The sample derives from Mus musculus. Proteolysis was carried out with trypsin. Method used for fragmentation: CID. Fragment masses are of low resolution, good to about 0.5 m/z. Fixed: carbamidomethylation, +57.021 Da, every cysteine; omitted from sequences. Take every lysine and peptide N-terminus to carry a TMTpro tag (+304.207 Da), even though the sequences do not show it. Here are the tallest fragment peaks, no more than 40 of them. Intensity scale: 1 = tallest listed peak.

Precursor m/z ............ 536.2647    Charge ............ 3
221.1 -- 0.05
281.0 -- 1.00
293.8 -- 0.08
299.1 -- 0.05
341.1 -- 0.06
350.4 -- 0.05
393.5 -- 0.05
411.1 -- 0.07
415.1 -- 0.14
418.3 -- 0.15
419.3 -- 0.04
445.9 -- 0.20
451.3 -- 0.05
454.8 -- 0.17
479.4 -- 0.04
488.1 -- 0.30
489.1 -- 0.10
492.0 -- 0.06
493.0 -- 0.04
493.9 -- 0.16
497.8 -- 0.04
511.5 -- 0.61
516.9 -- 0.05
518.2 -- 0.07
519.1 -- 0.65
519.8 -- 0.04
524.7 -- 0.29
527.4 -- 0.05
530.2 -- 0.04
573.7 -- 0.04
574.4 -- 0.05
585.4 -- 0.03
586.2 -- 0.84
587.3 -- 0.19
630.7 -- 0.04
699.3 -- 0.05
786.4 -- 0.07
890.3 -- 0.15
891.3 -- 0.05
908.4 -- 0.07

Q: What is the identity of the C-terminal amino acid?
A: The residue is arginine (R).

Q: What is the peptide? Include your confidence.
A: ISSNDSLPS[Phospho]FR [almost certain, 99%]

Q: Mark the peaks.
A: 586.2 (y4), 293.8 (y4++), 699.3 (y5), 350.4 (y5++), 786.4 (y6), 451.3 (y7++), 418.3 (b1), 908.4 (b6), 454.8 (b6++), 511.5 (b7++), 488.1 (y4-H3PO4), 574.4 (b3-H2O), 445.9 (b6-H2O++), 419.3 (b1 isotope), 587.3 (y4 isotope)